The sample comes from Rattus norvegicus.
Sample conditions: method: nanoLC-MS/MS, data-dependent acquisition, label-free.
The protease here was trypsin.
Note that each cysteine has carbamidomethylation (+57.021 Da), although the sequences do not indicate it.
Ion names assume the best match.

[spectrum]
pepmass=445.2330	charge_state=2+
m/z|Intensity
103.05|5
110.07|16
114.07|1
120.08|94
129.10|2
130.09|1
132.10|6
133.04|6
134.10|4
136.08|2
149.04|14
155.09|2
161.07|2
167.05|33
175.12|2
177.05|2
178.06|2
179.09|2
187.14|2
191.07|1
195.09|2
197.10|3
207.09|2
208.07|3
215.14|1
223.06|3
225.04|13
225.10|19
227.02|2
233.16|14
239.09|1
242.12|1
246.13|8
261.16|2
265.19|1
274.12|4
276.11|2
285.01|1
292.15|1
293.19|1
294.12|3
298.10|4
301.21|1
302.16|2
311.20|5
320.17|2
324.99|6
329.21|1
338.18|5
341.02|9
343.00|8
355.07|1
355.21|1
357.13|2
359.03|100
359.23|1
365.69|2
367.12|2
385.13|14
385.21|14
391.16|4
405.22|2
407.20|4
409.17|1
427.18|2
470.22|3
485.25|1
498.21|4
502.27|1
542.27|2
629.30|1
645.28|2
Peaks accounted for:
imm H	110.07
imm F	120.08
y1	132.10
imm C(cam)	133.04
a2	233.16
b2	261.16
internal LSH-H2O	320.17
internal LSH	338.18
internal SHC-H2O	367.12
internal SHC	385.13
y3	405.22
b4	485.25
internal LSHC	498.21
y4	542.27
y5	629.30
b5	645.28
Likeliest peptide: FLSHCLL (50%)